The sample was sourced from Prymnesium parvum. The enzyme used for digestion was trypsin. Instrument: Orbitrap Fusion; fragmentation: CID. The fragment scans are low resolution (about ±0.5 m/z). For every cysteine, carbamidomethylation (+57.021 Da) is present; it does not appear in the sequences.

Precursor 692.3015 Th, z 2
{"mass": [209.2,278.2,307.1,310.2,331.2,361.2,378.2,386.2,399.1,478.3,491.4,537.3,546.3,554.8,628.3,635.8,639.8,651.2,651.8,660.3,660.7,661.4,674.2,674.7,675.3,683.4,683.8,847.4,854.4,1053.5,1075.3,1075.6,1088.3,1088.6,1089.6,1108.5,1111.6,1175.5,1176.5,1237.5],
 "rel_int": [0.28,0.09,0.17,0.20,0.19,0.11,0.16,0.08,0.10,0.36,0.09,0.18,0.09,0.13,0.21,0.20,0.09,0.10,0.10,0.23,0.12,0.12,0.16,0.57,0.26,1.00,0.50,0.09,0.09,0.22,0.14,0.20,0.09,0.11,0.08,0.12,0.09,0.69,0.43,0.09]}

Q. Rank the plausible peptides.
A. AHSSM(ox)MGEGYAVK
Conf.: 85%
Other candidates: AHSSMM(ox)GEGYAVK (prob. 10%)
The doubt is over which residue is modified.

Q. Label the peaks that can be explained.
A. 209.2 b2+; 278.2 b3-H2O+; 331.2 b6++; 537.3 y5+; 683.4 prec-H2O++; 847.4 b8+; 854.4 y8+; 1088.6 y10+; 1089.6 y10+ M+1; 1175.5 y11+; 1176.5 y11+ M+1; 1237.5 b12+

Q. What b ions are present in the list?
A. b2, b6, b8 and b12.

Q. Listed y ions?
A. y5, y8, y10 and y11.